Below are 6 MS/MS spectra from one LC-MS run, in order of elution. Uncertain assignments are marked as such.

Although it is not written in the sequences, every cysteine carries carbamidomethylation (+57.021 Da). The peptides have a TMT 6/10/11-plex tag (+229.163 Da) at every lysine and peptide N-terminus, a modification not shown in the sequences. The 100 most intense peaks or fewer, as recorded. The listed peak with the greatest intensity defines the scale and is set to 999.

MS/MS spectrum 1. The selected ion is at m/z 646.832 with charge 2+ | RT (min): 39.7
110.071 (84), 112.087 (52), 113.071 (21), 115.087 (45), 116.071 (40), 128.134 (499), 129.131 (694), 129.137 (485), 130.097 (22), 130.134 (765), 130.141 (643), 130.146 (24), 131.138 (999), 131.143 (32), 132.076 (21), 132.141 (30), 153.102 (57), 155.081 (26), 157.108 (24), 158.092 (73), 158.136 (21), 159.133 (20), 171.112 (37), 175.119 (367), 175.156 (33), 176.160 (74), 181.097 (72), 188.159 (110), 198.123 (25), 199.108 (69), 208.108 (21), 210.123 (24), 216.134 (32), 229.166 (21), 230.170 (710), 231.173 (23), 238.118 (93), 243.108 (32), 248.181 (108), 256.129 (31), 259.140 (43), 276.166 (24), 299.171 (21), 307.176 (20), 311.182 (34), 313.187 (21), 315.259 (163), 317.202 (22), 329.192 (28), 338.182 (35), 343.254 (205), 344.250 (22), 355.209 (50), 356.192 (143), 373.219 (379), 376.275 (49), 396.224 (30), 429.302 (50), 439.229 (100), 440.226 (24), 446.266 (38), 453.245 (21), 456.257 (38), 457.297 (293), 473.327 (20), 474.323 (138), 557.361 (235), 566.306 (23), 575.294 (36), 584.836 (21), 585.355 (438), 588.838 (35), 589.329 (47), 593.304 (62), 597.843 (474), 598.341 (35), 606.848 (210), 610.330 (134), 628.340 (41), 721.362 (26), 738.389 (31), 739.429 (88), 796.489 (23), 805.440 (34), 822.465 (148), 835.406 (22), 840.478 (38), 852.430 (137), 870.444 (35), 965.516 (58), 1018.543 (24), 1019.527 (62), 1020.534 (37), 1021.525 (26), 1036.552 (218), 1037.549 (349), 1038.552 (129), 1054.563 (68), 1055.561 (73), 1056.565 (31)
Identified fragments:
131.138	reporter
130.134	reporter
230.170	whole tag
129.131	reporter
130.141	reporter
128.134	reporter
129.137	reporter
597.843	parent-98^2+
585.355	b3
373.219	y3
175.119	y1
457.297	b2
557.361	a3
343.254	b1
315.259	a1
822.465	b6-98
356.192	y3-17
852.430	y8-98
610.330	y6-98
739.429	b5
158.092	y1-17
181.097	int(PT-18)
199.108	int(PT)
112.087	Imm-R-17
429.302	a2
355.209	y3-18
259.140	y2-17
456.257	y4-98
171.112	int(PT-28)
598.341	parent-98^2+ 13C
243.108	int(NQ)
131.143	reporter
738.389	y7-98
132.141	reporter 13C
155.081	int(PG)
130.146	reporter
276.166	y2
157.108	y1-18
231.173	whole tag 13C
Putative peptide: LNQPGT(ph)PTR (prob. 0.99)
Modified residues: phosphorylation on T6
Matched intensity: 73%
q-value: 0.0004
Protein: Dual specificity mitogen-activated protein kinase kinase 2 (MAP2K2, P36507)
Location: 389-397
Protein's organism: Homo sapiens

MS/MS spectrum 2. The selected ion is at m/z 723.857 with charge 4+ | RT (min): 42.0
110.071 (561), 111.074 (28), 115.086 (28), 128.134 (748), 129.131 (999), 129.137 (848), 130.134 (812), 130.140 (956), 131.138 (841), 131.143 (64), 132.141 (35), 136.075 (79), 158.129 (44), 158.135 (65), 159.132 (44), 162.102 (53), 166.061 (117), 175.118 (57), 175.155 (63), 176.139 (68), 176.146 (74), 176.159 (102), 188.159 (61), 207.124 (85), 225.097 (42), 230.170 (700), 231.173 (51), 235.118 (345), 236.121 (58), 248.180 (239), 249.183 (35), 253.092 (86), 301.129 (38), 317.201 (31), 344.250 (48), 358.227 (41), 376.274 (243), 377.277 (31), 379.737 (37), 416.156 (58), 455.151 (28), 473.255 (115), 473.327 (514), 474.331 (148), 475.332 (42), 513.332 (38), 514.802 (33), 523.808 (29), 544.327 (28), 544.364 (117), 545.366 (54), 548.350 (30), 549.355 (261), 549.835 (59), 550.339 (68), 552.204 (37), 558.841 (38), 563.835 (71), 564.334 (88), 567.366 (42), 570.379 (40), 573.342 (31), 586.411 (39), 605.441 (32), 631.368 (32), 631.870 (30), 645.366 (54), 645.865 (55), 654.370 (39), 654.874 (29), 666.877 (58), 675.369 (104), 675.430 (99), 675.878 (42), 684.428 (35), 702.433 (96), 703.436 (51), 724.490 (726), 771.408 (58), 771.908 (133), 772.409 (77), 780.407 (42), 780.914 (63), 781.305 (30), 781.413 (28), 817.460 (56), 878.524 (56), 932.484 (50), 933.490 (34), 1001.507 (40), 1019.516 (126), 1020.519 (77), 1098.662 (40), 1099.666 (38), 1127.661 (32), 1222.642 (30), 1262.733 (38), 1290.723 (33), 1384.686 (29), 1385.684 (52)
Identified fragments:
129.131	reporter
130.140	reporter
129.137	reporter
131.138	reporter
130.134	reporter
128.134	reporter
230.170	whole tag
110.071	Imm-H
473.327	y2
376.274	y1
474.331	y2 13C
1019.516	y8
544.364	y3
702.433	y5
564.334	b7-98^2+ 13C
136.075	Imm-Y
1020.519	y8 13C
563.835	b7-98^2+
131.143	reporter
771.408	b10-98^2+
416.156	int(YHD)
817.460	y6
645.865	b8-98^2+ 13C
645.366	b8-98^2+
545.366	y3 13C
703.436	y5 13C
231.173	whole tag 13C
932.484	y7
475.332	y2 13C2
358.227	b1
1001.507	y8-18
552.204	int(PHSDD)
132.141	reporter 13C
684.428	y5-18
933.490	y7 13C
377.277	y1 13C
455.151	int(HSDD)
111.074	Imm-H 13C
Putative peptide: QKS(ph)EGGVYHDPHSDDGTAPK (prob. 0.99)
Modified residues: phosphorylation on S3
Matched intensity: 66%
Protein: Cyclin-dependent kinase-like 5 (CDKL5, O76039)
Location: 679-698
Protein's organism: Homo sapiens

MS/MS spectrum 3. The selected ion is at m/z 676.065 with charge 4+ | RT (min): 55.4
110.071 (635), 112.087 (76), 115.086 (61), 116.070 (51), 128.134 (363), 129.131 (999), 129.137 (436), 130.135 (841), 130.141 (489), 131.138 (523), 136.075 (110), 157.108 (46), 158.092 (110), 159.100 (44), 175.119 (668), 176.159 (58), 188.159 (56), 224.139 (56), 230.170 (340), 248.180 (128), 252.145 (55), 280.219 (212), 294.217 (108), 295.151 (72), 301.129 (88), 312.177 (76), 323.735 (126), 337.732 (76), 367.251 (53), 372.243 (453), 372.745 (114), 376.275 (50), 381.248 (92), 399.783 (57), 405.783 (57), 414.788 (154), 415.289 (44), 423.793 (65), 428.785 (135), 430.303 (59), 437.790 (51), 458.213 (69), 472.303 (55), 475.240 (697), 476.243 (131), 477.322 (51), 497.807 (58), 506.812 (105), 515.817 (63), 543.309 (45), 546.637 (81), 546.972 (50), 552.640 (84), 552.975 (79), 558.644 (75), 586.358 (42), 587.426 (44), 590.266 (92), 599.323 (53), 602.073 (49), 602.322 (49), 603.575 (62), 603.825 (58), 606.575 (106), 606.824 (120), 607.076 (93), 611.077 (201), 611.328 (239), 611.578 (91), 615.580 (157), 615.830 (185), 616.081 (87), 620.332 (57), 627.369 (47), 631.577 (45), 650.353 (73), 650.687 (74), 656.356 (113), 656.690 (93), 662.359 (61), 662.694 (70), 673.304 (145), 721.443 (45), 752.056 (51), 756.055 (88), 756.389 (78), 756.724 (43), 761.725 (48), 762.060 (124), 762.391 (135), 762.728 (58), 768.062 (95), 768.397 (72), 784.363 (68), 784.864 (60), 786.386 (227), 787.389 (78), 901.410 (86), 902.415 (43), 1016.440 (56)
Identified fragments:
129.131	reporter
130.135	reporter
475.240	y3
175.119	y1
110.071	Imm-H
131.138	reporter
130.141	reporter
372.243	b3-98^2+
129.137	reporter
128.134	reporter
230.170	whole tag
786.386	y6-64
673.304	y5-64
428.785	b4-98^2+
476.243	y3 13C
372.745	b3-98^2+ 13C
136.075	Imm-Y
158.092	y1-17
294.217	b1^2+
590.266	y4
901.410	y7-64
787.389	y6-64 13C
337.732	b2^2+
112.087	Imm-R-17
312.177	y2
295.151	y2-17
458.213	y3-17
515.817	b6-98^2+
1016.440	y8-64
472.303	b5-98^2+
157.108	y1-18
587.426	b1
902.415	y7-64 13C
Putative peptide: KSS(ph)ISSIS(ph)GRDDLM(ox)DYHR (prob. 0.40); alternatively KSSIS(ph)SIS(ph)GRDDLM(ox)DYHR (prob. 0.20); alternatively KSS(ph)ISS(ph)ISGRDDLM(ox)DYHR (prob. 0.10); alternatively KSSIS(ph)S(ph)ISGRDDLM(ox)DYHR (prob. 0.05)
These differ only in where the modification sits.

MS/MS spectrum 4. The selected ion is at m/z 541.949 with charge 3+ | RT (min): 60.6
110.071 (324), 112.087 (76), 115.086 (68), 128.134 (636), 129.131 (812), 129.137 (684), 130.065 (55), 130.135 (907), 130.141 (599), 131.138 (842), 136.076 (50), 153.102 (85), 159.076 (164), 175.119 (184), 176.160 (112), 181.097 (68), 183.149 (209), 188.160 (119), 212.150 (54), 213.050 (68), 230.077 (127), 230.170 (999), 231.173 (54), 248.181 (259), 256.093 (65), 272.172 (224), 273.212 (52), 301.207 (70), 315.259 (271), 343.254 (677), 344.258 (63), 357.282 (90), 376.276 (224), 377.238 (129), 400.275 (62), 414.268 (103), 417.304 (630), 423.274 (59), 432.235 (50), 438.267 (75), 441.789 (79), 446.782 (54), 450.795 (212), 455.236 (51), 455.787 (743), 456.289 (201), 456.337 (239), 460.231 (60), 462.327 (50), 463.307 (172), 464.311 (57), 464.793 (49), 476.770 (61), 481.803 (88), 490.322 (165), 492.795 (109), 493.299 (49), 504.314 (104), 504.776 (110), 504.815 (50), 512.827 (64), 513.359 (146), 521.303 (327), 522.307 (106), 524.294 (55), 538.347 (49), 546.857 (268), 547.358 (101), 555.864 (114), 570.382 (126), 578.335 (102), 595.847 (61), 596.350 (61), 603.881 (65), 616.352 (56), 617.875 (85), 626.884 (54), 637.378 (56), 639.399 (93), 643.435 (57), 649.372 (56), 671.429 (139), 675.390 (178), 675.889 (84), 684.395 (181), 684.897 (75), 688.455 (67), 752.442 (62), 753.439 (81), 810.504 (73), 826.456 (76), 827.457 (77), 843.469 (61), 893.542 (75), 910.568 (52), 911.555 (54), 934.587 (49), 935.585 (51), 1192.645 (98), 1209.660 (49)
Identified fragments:
230.170	whole tag
130.135	reporter
131.138	reporter
129.131	reporter
455.787	b7-98^2+
129.137	reporter
343.254	b1
128.134	reporter
130.141	reporter
315.259	a1
456.337	b2
456.289	b7-98^2+ 13C
675.390	b11-98^2+
159.076	y2-18
513.359	b3
671.429	b5
570.382	b4
504.776	b7^2+
504.314	b8-98^2+
414.268	b6^2+
617.875	b10-98^2+
675.889	b11-98^2+ 13C
112.087	Imm-R-17
810.504	b6-17
344.258	b1 13C
643.435	a5
231.173	whole tag 13C
910.568	b7-98
504.815	b8-98^2+ 13C
Putative peptide: LLGGTRT(ph)PINDAS (prob. 0.95)
Modified residues: phosphorylation on T7
Matched intensity: 55%
Protein: Solute carrier family 35 member F6 (SLC35F6, Q8N357)
Location: 359-371
Protein's organism: Homo sapiens

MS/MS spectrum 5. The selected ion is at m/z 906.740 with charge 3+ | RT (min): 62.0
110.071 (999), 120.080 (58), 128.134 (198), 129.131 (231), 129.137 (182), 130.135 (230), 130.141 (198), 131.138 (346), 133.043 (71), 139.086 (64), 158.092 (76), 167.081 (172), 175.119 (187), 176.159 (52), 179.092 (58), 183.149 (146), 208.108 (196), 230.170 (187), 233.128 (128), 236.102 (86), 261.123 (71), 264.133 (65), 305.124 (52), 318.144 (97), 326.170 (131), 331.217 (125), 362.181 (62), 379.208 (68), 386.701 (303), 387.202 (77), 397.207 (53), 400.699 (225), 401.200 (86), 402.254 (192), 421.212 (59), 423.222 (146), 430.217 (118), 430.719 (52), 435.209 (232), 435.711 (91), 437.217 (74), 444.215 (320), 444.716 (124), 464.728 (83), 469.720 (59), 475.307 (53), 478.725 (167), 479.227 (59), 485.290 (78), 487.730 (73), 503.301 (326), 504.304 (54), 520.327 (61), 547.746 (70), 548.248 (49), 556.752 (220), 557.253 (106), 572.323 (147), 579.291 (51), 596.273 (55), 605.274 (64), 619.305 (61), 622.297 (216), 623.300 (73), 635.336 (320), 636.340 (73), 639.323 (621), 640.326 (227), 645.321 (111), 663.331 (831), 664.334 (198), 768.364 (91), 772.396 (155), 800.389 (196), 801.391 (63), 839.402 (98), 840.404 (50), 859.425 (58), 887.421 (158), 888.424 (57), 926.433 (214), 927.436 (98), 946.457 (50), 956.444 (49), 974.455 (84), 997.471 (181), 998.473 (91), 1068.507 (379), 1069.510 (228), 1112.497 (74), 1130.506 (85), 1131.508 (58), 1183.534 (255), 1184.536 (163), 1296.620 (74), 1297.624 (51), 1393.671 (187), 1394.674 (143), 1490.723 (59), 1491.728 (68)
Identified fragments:
110.071	Imm-H
663.331	b4
639.323	y5
1068.507	y10
131.138	reporter
503.301	b3
444.215	b6^2+
635.336	a4
1183.534	y11
435.209	b6-18^2+
129.131	reporter
130.135	reporter
1069.510	y10 13C
640.326	y5 13C
400.699	b5^2+
622.297	y5-17
926.433	y8
128.134	reporter
130.141	reporter
664.334	b4 13C
800.389	b5
402.254	b2
1393.671	y13
175.119	y1
230.170	whole tag
129.137	reporter
997.471	y9
478.725	b7-18^2+
1184.536	y11 13C
887.421	b6
772.396	a5
423.222	int(PPID)
1394.674	y13 13C
326.170	int(PID)
233.128	int(PY-28)
331.217	b1
444.716	b6^2+ 13C
645.321	b4-18
839.402	y7
927.436	y8 13C
318.144	int(PYG)
768.364	y6
998.473	y9 13C
435.711	b6-18^2+ 13C
401.200	b5^2+ 13C
1130.506	b9-98
974.455	b7
485.290	b3-18
158.092	y1-17
1296.620	y12
623.300	y5-17 13C
487.730	b7^2+
636.340	a4 13C
261.123	int(PY)
133.043	Imm-C(cam)
1491.728	y14 13C
379.208	y3
801.391	b5 13C
362.181	y3-17
1490.723	y14
479.227	b7-18^2+ 13C
120.080	Imm-F
859.425	a6
1131.508	b9-98 13C
888.424	b6 13C
504.304	b3 13C
397.207	int(PIDA)
475.307	a3
1297.624	y12 13C
946.457	a7
840.404	y7 13C
956.444	b7-18
Putative peptide: TATCHSSSS(ph)PPIDAASAEPYGFR (prob. 0.80); alternatively TATCHSSS(ph)SPPIDAASAEPYGFR (prob. 0.15)
These differ only in where the modification sits.
Protein: Microtubule-associated protein 1B (MAP1B, P46821)
Location: 1811-1833
Protein's organism: Homo sapiens

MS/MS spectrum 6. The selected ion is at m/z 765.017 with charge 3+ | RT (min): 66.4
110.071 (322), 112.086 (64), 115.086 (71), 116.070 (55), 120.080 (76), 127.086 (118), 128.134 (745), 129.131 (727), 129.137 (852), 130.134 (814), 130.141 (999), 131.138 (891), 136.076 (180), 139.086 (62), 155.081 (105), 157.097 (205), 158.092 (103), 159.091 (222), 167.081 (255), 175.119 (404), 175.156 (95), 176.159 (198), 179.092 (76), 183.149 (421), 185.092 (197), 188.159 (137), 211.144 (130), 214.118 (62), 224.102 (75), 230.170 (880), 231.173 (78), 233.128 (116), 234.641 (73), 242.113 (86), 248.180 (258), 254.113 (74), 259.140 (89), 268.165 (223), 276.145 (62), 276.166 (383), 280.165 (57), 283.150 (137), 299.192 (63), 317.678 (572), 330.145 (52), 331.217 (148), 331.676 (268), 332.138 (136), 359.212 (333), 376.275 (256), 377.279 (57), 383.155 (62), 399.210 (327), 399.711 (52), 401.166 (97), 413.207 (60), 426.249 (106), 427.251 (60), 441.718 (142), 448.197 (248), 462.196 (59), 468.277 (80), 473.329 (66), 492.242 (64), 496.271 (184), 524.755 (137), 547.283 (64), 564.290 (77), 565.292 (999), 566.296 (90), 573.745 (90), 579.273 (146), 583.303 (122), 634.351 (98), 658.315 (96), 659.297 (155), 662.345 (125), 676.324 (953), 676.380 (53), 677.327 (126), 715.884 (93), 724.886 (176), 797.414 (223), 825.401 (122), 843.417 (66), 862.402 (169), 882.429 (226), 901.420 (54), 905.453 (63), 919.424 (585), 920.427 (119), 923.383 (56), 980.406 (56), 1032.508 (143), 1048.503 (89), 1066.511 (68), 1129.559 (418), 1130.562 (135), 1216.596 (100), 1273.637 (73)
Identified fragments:
130.141	reporter
676.324	y6
131.138	reporter
230.170	whole tag
129.137	reporter
130.134	reporter
128.134	reporter
129.131	reporter
919.424	y8
183.149	int(PL-28)
1129.559	y10
175.119	y1
276.166	y2
359.212	b1
110.071	Imm-H
331.676	b4-98^2+
167.081	int(PS-18)
882.429	b6-98
268.165	int(PLG)
159.091	Imm-W
157.097	int(PS-28)
185.092	int(PS)
496.271	b2
136.076	Imm-Y
862.402	y7
659.297	y6-17
331.217	a1
579.273	y5
1032.508	y9
441.718	b6-98^2+
283.150	b3-98^2+
332.138	b3^2+
1130.562	y10 13C
211.144	int(PL)
677.327	y6 13C
662.345	b4-98
825.401	b5-98
920.427	y8 13C
127.086	int(GP-28)
155.081	int(GP)
158.092	y1-17
1216.596	y11
401.166	int(PSSE)
658.315	y6-18
573.745	b8-18^2+
259.140	y2-17
242.113	int(GPS)
468.277	a2
231.173	whole tag 13C
224.102	int(GPS-18)
1066.511	b8-98
112.086	Imm-R-17
492.242	y4
413.207	b5-98^2+
462.196	b5^2+
980.406	b6
923.383	b5
Putative peptide: EHS(ph)PYGPSPLGWPSSETR (prob. 0.90)
Modified residues: phosphorylation on S3
Matched intensity: 72%
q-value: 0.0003
Protein: Melanoma inhibitory activity protein 2 (MIA2, Q96PC5)
Location: 1123-1140
Protein's organism: Homo sapiens

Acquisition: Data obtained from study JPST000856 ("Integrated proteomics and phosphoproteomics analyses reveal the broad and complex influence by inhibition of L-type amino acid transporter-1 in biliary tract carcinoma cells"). The sample originates from Homo sapiens. The sample: strain: KKU-100; material: biliary tract cancer cells; extract: IMAC phosphopeptide enrichment. Enzymatic digestion was performed using trypsin. Mass spectrometer: Q Exactive.